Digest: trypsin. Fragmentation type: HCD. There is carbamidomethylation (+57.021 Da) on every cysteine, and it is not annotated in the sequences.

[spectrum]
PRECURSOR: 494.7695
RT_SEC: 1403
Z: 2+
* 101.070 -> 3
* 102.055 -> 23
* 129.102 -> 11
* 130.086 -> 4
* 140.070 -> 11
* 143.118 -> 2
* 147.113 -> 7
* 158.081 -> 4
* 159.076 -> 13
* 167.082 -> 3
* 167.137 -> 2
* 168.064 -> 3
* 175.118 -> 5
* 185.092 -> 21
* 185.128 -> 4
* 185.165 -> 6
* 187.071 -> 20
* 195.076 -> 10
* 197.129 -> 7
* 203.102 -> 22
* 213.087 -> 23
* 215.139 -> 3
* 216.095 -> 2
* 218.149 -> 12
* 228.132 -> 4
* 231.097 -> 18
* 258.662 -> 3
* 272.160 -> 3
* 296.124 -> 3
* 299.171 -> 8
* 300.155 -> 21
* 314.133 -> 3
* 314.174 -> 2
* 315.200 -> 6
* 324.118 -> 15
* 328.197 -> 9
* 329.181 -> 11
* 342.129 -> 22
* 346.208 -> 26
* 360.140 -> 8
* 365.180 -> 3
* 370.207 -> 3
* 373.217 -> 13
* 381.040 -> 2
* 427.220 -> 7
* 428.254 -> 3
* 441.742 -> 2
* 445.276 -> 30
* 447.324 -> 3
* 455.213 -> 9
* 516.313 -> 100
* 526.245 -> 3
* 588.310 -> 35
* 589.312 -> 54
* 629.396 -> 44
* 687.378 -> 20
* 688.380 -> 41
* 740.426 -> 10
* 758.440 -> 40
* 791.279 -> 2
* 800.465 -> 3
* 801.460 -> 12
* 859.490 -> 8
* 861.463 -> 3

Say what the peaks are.
y1 +K: 147.113
y2 +A: 218.149
y3 +Q: 346.208
y4 +V: 445.276
y5 +A: 516.313
y5 2+: 258.662
y6 +I: 629.396
y6 2+: 315.200
y7 +E: 758.440
y8 +T: 859.490
b2 +ET: 231.097
b3 +E: 360.140
y1-H2O: 129.102
y1-NH3: 130.086
y3-H2O: 328.197
y3-NH3: 329.181
y4-NH3: 428.254
y7-H2O: 740.426
b2-H2O: 213.087
b3-H2O: 342.129
b4-H2O: 455.213
b5-H2O: 526.245
a1: 102.055
a2: 203.102
int(IA): 185.128
int(VQ): 228.132
int(AVQ): 299.171
int(AVQA): 370.207
imm(Q): 101.070

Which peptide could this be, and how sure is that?
ETEIAVQAK
Match probability: 99%

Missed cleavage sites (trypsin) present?
Missed cleavages: none.

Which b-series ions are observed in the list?
b2 and b3.

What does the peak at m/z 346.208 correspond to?
The peak at m/z 346.208 is y3: the last 3 residues (QAK), charge 1+.

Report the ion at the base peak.
m/z 516.313 represents y5, namely the last 5 residues (AVQAK), charge 1+.